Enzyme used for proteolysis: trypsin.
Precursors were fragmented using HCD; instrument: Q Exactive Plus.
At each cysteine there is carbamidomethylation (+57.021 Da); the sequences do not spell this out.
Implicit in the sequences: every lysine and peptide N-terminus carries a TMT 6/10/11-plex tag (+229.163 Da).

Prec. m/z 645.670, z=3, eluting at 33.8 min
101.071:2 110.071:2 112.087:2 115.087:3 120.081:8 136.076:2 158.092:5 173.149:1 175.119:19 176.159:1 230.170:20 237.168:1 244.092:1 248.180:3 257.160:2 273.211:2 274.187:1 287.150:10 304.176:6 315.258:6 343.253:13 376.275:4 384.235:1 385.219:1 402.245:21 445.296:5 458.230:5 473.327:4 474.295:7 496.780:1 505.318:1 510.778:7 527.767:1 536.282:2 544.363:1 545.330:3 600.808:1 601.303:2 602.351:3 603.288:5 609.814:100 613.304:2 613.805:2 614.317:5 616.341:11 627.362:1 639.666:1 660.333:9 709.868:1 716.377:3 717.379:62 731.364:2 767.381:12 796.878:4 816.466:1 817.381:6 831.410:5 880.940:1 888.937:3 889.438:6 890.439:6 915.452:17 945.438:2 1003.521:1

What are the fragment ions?
175.119 y1 | 274.187 y2 | 402.245 y3 | 616.341 y5 | 731.364 y6 | 915.452 y8 | 458.230 y8++ | 536.282 y9++ | 609.814 y10++ | 796.878 y14++ | 343.253 b1 | 474.295 b2 | 545.330 b3 | 602.351 b4 | 717.379 b5 | 510.778 b7++ | 660.333 b10++ | 709.868 b11++ | 767.381 b12++ | 831.410 b13++ | 880.940 b14++ | 158.092 y1-NH3 | 257.160 y2-NH3 | 384.235 y3-H2O | 385.219 y3-NH3 | 527.767 y9-NH3++ | 600.808 y10-H2O++ | 601.303 y10-NH3++ | 1003.521 b7-NH3 | 315.258 a1 | 639.666 precursor-H2O+++ | 244.092 int(DQ) | 304.176 int(FR) | 101.071 Q immonium | 112.087 R-NH3 immonium | 120.081 F immonium | 230.170 intact tag

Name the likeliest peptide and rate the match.
IMAGDFRPSDVDQVR
Posterior probability: 99%

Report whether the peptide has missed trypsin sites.
None were missed.

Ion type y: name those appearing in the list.
y1, y2, y3, y5, y6, y8, y9, y10 and y14.